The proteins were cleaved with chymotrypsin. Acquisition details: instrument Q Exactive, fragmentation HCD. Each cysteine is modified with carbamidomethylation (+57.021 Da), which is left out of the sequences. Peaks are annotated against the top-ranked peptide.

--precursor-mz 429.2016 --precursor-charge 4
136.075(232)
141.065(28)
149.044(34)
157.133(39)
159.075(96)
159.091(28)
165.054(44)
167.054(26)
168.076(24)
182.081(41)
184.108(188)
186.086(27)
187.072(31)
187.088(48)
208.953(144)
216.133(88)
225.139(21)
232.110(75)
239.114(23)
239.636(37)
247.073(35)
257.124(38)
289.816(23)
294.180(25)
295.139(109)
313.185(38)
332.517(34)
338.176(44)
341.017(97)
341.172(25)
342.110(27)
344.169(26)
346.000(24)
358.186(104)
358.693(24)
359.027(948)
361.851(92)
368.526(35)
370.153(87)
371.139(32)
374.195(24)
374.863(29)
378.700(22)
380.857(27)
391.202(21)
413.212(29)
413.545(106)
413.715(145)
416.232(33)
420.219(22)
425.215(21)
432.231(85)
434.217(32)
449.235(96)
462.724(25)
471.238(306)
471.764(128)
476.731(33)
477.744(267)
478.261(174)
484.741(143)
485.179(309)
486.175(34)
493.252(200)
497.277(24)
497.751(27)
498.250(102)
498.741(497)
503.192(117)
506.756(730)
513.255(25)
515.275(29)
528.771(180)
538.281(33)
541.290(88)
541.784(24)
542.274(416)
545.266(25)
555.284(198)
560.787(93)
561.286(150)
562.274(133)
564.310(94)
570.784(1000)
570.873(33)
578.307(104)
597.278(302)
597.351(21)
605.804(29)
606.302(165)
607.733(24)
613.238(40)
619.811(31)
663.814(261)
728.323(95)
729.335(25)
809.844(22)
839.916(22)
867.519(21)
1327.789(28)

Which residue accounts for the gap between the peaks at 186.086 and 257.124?
The distance between the peaks is 71.038, which fits the residue mass of alanine (A), 71.037.

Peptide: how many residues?
A total of 16 residues.

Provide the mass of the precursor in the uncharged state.
It is 1712.777 Da, since (m/z − 1.00728) × 4 gives that value.

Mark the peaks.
[(570.784, "y10++"), (506.756, "y8++"), (542.274, "y9++"), (485.179, "b5-H2O"), (471.238, "y7++"), (663.814, "y12++"), (606.302, "y11++"), (562.274, "y10-NH3++"), (503.192, "b5"), (361.851, "y9+++"), (370.153, "b4-H2O"), (432.231, "y3"), (338.176, "y8+++"), (613.238, "b7-H2O"), (257.124, "b3"), (371.139, "b4-NH3"), (159.091, "imm(W)"), (380.857, "y10+++"), (497.751, "y8-H2O++"), (186.086, "b2"), (344.169, "y2-NH3"), (729.335, "y13++"), (462.724, "y7-NH3++"), (168.076, "b2-H2O"), (239.114, "b3-H2O")]

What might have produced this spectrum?
QGAMDAGAASREHARW 0.99

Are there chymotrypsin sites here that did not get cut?
None.

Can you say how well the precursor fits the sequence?
Theoretical m/z = 429.2023, thus error = -1.7 ppm.

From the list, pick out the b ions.
b2, b3 and b5.

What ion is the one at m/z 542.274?
m/z 542.274 is due to y9++, that is, the last 9 residues (AASREHARW), charge 2+.